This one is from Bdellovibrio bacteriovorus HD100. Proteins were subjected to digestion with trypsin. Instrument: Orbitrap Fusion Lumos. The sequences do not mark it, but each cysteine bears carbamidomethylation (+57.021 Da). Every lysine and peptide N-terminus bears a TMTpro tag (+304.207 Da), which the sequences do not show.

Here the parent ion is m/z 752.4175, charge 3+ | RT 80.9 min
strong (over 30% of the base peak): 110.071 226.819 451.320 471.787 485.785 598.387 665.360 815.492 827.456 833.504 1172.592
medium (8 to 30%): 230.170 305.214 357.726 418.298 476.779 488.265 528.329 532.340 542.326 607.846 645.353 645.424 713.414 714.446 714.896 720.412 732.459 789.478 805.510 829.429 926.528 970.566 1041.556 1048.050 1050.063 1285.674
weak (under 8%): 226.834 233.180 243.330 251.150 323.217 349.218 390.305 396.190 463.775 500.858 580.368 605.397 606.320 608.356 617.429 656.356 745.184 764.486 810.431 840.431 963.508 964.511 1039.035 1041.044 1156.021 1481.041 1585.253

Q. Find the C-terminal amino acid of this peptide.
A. Lysine (K)

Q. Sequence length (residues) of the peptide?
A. The peptide has 14 residues.

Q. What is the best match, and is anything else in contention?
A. LNISTHLMDVNDFK (very strong)

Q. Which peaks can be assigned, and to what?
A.
451.320  y1
598.387  y2
713.414  y3
827.456  y4
926.528  y5
1041.556  y6
1172.592  y7
1285.674  y8
418.298  b1
532.340  b2
645.424  b3
732.459  b4
833.504  b5
970.566  b6
485.785  b6 2+
542.326  b7 2+
607.846  b8 2+
665.360  b9 2+
714.896  b10 2+
829.429  b12 2+
810.431  y4-NH3
714.446  b4-H2O
815.492  b5-H2O
476.779  b6-H2O 2+
656.356  b9-H2O 2+
390.305  a1
617.429  a3
805.510  a5
251.150  internal-HL
110.071  imm H
305.214  tag ion

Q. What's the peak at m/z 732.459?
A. m/z 732.459 is labelled b4, which refers to the first 4 residues (LNIS), charge 1+.

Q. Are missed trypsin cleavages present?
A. Count: 0.

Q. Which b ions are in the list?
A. b1, b2, b3, b4, b5, b6, b7, b8, b9, b10 and b12.

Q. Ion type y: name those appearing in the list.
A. y1, y2, y3, y4, y5, y6, y7 and y8.